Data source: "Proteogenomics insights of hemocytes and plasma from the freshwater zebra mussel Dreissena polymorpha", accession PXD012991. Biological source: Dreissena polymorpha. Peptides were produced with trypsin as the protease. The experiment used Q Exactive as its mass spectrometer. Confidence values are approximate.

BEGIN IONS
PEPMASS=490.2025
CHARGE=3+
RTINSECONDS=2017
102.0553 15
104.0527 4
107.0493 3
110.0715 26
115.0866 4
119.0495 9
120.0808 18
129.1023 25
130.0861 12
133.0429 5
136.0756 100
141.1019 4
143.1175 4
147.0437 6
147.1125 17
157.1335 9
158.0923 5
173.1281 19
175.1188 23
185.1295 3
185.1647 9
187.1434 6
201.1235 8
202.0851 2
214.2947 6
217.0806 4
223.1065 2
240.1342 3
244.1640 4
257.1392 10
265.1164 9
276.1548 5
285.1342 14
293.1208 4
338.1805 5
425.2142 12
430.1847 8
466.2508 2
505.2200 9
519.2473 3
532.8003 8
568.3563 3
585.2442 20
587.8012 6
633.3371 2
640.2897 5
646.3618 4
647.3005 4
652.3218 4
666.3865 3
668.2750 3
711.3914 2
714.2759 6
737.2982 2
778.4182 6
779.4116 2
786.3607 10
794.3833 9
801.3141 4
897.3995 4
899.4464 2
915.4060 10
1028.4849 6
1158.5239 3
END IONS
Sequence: HFYGYSEC[Carbamidomethyl]SYR (confidence 99%)
Chemical formula: C66H85N17O20S
Precursor mass error: -1.4 ppm
Share of listed intensity explained: 53%
Bonds covered: 8 of 10
From protein: Uncharacterized protein (DPMN_001921, A0A9D4RQR9)
Location: 22-32
Stretches of unproven order: H1-F2, Y3-G4
Interpreted peaks: 102.0553 [Imm-E], 110.0715 [Imm-H], 120.0808 [Imm-F], 133.0429 [Imm-C(cam)], 136.0756 [Imm-Y], 158.0923 [y1-NH3], 175.1188 [y1], 217.0806 [SE internal], 257.1392 [a2], 285.1342 [b2], 293.1208 [y4^2], 338.1805 [y2], 425.2142 [y3], 430.1847 [b3-H2O], 505.2200 [b4], 585.2442 [y4], 640.2897 [a5], 668.2750 [b5], 714.2759 [y5], 737.2982 [b6-H2O], 801.3141 [y6]